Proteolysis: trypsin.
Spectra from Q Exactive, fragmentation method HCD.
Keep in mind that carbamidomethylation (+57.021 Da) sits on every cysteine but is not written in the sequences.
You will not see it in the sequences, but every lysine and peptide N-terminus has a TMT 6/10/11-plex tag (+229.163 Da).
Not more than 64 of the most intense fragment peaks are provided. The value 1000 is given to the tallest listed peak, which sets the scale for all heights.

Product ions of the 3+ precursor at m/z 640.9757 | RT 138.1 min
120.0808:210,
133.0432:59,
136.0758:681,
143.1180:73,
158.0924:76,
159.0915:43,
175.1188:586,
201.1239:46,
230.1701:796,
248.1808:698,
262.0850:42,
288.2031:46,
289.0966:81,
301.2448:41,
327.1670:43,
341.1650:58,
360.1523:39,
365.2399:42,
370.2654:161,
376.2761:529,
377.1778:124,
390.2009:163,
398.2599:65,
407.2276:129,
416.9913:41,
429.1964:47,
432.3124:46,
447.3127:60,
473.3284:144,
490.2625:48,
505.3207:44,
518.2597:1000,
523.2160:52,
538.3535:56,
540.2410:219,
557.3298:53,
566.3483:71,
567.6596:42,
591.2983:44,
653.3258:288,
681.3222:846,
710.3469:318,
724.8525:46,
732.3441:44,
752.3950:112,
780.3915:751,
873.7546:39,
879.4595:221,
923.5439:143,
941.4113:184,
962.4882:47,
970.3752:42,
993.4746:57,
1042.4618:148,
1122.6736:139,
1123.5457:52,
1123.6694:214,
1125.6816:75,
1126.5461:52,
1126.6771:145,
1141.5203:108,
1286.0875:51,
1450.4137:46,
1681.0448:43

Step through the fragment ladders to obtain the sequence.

At charge 3+, a precursor m/z of 640.9757 gives a neutral mass of 1919.905 Da.

From a start of water plus a proton (19.018), the y ions read from the C-terminal end:
y1 175.1188: +156.1010 = R
y3 377.1778: +202.0590 = a gap consistent with A + M, or D + S
y4 540.2410: +163.0632 = Y
y5 653.3258: +113.0848 = L/I
y6 710.3469: +57.0211 = G
y8 941.4113: +231.0644 = a gap consistent with A + C(+57.02)
y9 1042.4618: +101.0505 = T
y10 1141.5203: +99.0585 = V
What remains between the final y ion and the whole peptide (MH+)? 779.39 = an unresolved gap

The b series is read from the N-terminus and starts from a proton (1.007):
b1 390.2009: +389.1936 = C(+57.02) with the terminal +229.16
b2 518.2597: +128.0588 = Q
b3 681.3222: +163.0625 = Y
b4 780.3915: +99.0693 = V
b5 879.4595: +99.0680 = V

Sequence with mass gaps: CQYVVT(231.0644 Da)GLY(202.0590 Da)R. Leu and Ile weigh the same, so both are written L.

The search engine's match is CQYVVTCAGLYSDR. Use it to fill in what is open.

231.0644 Da is C[Carbamidomethyl]A, whose residues add up to 231.068.
202.0590 Da is SD, whose residues add up to 202.059.
The whole peptide comes to 1919.907 Da, against 1919.905 measured.

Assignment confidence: almost certain
Annotation: imm(C(cam)) = 133.0432; imm(Y) = 136.0758; y1-NH3+ = 158.0924; y1+ = 175.1188; int(VT) = 201.1239; tag ion = 230.1701; int(TC) = 262.0850; int(CAG) = 289.0966; y5++ = 327.1670; y3-NH3+ = 360.1523; y3+ = 377.1778; b1+ = 390.2009; a2+ = 490.2625; b2+ = 518.2597; y4-NH3+ = 523.2160; y4+ = 540.2410; y5+ = 653.3258; b3+ = 681.3222; y6+ = 710.3469; a4+ = 752.3950; b4+ = 780.3915; b5+ = 879.4595; y8+ = 941.4113; b6-H2O+ = 962.4882; y9+ = 1042.4618; y10+ = 1141.5203